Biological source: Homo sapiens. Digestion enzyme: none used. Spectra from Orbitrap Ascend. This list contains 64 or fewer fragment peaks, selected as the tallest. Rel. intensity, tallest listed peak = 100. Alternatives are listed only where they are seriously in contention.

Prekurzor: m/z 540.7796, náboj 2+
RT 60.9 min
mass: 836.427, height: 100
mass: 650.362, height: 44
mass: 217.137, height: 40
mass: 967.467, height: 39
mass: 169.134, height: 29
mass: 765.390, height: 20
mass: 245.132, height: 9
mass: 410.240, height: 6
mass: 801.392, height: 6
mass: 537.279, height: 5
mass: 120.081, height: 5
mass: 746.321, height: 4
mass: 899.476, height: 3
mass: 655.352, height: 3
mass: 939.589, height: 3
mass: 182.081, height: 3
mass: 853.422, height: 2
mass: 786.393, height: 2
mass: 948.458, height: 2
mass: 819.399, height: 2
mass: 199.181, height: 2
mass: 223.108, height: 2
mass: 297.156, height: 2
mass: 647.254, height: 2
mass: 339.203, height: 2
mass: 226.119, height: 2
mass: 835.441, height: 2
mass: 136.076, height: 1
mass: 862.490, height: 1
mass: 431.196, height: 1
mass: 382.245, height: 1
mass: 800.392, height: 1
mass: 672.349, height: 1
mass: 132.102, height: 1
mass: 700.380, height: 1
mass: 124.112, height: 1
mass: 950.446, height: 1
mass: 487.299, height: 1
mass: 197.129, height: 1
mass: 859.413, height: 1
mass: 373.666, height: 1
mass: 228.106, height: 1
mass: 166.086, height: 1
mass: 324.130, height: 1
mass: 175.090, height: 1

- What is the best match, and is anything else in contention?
  IMADIRAQY (confident)

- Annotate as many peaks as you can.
  136.08 imm(Y), 182.08 y1, 217.14 a2, 245.13 b2, 431.20 b4, 537.28 y4, 650.36 y5, 700.38 b6, 765.39 y6, 819.40 y7-NH3, 836.43 y7, 899.48 b8, 950.45 y8-NH3, 967.47 y8

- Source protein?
  Keratin, type I cytoskeletal 18 (KRT18, P05783), residues 248 to 256.

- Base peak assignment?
  Assignment for m/z 836.427: y7, i.e. the last 7 residues (ADIRAQY), charge 1+.